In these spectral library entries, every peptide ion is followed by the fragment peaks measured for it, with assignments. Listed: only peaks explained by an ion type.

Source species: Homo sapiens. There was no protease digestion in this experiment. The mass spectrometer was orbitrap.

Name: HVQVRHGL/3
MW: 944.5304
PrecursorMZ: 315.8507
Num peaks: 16
72.08 14 immonium V
84.04 3 immonium Q-NH3
86.10 100 immonium L/I
110.07 32 immonium H
132.10 14 y1
189.12 5 y2
209.14 8 a2
237.13 7 b2
310.68 6 b5^2
379.21 5 b6^2
404.74 4 y7^2
407.72 7 b7^2
581.35 5 y5
729.42 14 a6
757.42 22 b6
945.54 25 p
Conf.: 0.99

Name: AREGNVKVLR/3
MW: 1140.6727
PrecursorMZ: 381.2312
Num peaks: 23
84.05 4 immonium E-H2O
84.08 18 immonium K-NH3
86.10 26 immonium L/I
112.09 2 immonium R-NH3
158.09 2 y1-NH3
175.12 19 y1
211.12 3 b2-NH3
228.15 2 b2
271.18 2 y2-NH3
288.20 10 y2
387.27 45 y3
414.21 3 b4
427.75 2 b8^2
498.34 6 y4-NH3
500.26 2 a5
515.37 30 y4
528.25 39 b5
599.33 28 a6
610.30 6 b6-NH3
614.43 4 y5
627.32 15 b6
914.54 2 y8
1141.68 100 p
Conf.: 0.99